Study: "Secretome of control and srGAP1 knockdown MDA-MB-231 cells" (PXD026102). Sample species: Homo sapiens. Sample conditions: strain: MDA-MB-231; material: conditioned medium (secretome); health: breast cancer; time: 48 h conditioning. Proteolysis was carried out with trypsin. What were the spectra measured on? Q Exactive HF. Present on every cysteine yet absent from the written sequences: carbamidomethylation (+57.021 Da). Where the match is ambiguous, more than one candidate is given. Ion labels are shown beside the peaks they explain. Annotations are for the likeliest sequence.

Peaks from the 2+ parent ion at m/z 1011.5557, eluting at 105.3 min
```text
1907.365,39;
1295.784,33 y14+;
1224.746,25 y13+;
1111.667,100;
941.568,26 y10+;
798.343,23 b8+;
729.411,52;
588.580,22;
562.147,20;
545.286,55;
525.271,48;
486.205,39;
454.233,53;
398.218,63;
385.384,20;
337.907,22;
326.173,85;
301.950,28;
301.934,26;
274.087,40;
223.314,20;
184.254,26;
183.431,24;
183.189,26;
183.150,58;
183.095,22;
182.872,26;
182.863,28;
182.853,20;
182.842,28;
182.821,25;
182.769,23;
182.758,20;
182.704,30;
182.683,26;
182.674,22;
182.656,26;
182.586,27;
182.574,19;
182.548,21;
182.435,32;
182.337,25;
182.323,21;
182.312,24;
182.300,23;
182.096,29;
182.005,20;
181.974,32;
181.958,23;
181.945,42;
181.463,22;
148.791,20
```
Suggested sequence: YTGYGNAAGLLAARGLLAGGR (0.60) or none of these (0.40)
Observed mass: 2021.097 Da